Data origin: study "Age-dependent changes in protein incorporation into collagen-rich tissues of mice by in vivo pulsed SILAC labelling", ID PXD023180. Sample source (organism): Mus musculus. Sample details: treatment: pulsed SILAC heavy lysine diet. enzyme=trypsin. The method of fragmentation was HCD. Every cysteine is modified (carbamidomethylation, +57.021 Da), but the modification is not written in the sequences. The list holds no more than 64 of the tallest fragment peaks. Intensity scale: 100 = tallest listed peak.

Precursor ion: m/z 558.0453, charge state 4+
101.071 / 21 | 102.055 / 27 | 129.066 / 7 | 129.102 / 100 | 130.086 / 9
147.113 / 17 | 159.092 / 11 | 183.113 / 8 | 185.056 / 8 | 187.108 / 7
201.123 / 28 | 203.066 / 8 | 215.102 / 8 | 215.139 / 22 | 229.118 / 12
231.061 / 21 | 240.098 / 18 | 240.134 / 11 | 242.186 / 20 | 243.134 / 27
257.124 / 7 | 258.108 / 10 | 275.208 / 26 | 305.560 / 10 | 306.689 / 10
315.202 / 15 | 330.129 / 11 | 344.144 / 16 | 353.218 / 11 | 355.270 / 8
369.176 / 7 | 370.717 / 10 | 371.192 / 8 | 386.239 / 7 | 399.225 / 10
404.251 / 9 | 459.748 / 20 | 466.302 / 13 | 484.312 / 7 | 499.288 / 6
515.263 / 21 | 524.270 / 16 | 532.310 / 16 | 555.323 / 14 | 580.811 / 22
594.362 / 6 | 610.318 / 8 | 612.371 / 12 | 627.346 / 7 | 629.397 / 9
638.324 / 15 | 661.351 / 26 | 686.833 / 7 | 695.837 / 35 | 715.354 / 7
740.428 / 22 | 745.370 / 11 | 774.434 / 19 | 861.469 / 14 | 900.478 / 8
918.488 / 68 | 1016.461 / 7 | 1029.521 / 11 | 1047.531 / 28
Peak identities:
  147.113 y1
  275.208 y2
  404.251 y3
  532.310 y4
  661.351 y5
  774.434 y6
  861.469 y7
  918.488 y8
  459.748 y8^2
  1047.531 y9
  524.270 y9^2
  580.811 y10^2
  638.324 y11^2
  695.837 y12^2
  745.370 y13^2
  242.186 b2
  355.270 b3
  484.312 b4
  612.371 b5
  306.689 b5^2
  740.428 b6
  370.717 b6^2
  129.102 y1-H2O
  130.086 y1-NH3
  386.239 y3-H2O
  900.478 y8-H2O
  1029.521 y9-H2O
  515.263 y9-H2O^2
  686.833 y12-H2O^2
  466.302 b4-H2O
  594.362 b5-H2O
  183.113 internal-SL-H2O
  187.108 internal-VD-CO
  201.123 internal-SL
  203.066 internal-DD-CO
  215.102 internal-VD
  215.139 internal-LE-CO
  229.118 internal-DL
  231.061 internal-DD
  240.098 internal-EQ-H2O
  243.134 internal-LE
  257.124 internal-QQ
  258.108 internal-EQ
  330.129 internal-VDD
  344.144 internal-DDL
  371.192 internal-LEQ
  499.288 internal-KLEQ
  101.071 imm. Q
  102.055 imm. E
Assignment: IKLEQQVDDLEGSLEQEKK
Confidence: confident, 99%
Other candidates: none
Mods: none | Formula: C95H161N25O36 | Calculated monoisotopic mass: 2228.1536 Da | Error: -0.7 ppm | Matched intensity: 86% | Backbone bonds with an ion: 17 of 18 | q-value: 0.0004